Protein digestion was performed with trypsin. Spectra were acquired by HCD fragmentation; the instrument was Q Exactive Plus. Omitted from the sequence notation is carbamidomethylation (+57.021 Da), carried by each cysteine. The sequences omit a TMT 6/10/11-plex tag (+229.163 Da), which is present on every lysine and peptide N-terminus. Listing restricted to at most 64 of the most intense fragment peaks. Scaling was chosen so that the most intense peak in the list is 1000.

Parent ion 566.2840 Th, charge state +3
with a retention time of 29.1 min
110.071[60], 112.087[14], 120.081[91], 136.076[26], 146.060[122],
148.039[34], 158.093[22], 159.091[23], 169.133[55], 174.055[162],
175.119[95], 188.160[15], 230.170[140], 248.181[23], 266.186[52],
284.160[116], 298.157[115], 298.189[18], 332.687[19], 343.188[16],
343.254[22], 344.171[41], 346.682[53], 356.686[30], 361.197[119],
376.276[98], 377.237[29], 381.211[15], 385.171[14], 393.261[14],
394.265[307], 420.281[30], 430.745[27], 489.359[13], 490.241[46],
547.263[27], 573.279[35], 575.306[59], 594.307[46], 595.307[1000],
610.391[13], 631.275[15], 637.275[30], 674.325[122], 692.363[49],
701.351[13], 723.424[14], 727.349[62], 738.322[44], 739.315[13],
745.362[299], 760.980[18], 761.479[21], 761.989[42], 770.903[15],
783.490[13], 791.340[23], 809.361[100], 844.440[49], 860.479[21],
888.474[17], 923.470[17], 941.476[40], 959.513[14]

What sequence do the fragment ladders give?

Neutral precursor mass: 1695.830 Da, from m/z 566.2840 at charge 3+.

In the y series, reading runs from the C-terminus and begins at water plus a proton (19.018):
y1 175.119: +156.101 = R
y2 361.197: +186.078 = W
y3 490.241: +129.044 = E
y4 637.275: +147.034 = M(+15.99)
y5 738.322: +101.047 = T
y6 809.361: +71.039 = A
Gap between the last y ion and the whole peptide (MH+): 887.48 = residues left unassigned

b series, read from the N-terminus, starting from a proton (1.007):
b1 377.237: +376.230 = F with the terminal +229.16
b? 595.307: +218.070 = tentatively A + M(+15.99), or M + S, order unknown
b? 692.363: +97.056 = P
b? 888.474: +196.111 = tentatively P + V, order unknown
b? 959.513: +71.039 = A

These singly charged ions give only part of the sequence: F<gap 218.070>P<gap 196.111>ATM(ox)EWR.

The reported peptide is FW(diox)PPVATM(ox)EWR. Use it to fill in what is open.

218.070 = W(diox) (calculated 218.069)
196.111 = PV (calculated 196.121)
Calculated mass 1695.828 Da; observed 1695.830 Da.

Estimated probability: 90%
Fragment annotation:
- 112.087: imm(R-NH3)
- 120.081: imm(F)
- 158.093: y1-NH3
- 159.091: imm(W)
- 175.119: y1
- 230.170: tag ion
- 343.188: y2-H2O
- 344.171: y2-NH3
- 361.197: y2
- 377.237: b1
- 490.241: y3
- 573.279: y4-CH4SO
- 595.307: b2
- 637.275: y4
- 674.325: y5-CH4SO
- 692.363: b3
- 738.322: y5
- 745.362: y6-CH4SO
- 791.340: y6-H2O
- 809.361: y6
- 860.479: a5
- 888.474: b5
- 941.476: y8-CH4SO
- 959.513: b6